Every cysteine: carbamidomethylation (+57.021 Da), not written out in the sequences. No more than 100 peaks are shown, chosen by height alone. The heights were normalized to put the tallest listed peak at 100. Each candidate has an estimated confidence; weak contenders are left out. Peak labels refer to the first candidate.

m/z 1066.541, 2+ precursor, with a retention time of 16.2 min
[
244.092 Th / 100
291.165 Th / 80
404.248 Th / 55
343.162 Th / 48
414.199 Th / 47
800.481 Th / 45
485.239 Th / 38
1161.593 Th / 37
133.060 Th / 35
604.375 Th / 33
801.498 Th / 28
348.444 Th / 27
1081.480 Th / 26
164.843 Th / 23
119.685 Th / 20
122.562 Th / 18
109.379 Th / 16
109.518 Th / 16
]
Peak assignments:
291.165,y3
404.248,y4
604.375,y6
800.481,y8
1161.593,y11
244.092,b2
343.162,b3
414.199,b4
485.239,b5
Rank 1: DQVAALEMICSNPVTVISGK
Confidence: strong
PTMs: only the fixed ones; Explained intensity: 70%; Bonds covered: 9 of 19; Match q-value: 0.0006; Precursor neutral mass: 2131.067 Da; Residues whose order the peaks leave open: D1-Q2, L6-I9, C10-N12, P13-V14, T15-V16, S18-K20

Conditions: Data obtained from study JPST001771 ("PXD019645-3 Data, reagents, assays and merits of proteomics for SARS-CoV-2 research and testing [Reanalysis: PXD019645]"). Sample details: material: cells. The protease here was trypsin. Spectra were acquired on Orbitrap Fusion Lumos.